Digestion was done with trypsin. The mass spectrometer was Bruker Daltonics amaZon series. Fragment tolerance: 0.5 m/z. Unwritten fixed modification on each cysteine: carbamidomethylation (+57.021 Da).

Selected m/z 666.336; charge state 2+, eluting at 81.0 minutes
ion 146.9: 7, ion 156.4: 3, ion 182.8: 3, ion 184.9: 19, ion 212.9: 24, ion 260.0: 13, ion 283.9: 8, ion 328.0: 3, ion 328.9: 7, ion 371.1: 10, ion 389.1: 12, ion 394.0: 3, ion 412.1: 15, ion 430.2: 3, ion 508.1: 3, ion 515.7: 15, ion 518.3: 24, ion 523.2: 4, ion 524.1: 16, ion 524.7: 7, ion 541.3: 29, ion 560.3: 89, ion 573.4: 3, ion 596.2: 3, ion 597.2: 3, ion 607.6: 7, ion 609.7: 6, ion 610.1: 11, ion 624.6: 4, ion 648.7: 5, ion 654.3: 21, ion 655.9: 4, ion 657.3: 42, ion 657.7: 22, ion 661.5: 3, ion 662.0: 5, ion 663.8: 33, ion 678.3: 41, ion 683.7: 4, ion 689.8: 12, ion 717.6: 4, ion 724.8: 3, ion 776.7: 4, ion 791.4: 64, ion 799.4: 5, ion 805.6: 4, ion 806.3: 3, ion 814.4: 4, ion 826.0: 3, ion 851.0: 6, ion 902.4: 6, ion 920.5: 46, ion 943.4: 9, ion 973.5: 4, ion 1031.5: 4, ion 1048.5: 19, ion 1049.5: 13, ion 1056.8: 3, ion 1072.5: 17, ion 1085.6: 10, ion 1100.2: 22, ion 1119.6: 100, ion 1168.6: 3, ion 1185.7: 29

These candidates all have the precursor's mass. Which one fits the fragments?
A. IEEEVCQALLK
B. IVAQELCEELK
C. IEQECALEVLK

IVAQELCEELK, candidate B. Matching b and y ions: 5 for A, 21 for B and 7 for C.

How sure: almost certain, 99%
Assigned peaks: y9 (1119.6), y9^2 (560.3), y6 (791.4), y7 (920.5), precursor-18^2 (657.3), y5 (678.3), b10 (1185.7), b5 (541.3), y4 (518.3), b2 (212.9), b6 (654.3), y8 (1048.5), b9 (1072.5), b5-17 (524.1), b4 (412.1), y8-18^2 (515.7), y8 13C (1049.5), y2 (260.0), y3 (389.1), y10^2 (610.1), y3-18 (371.1), b8 (943.4), y8^2 (524.7), y7-18 (902.4), b7 (814.4), y8-17 (1031.5), b5-18 (523.2), b10-17 (1168.6)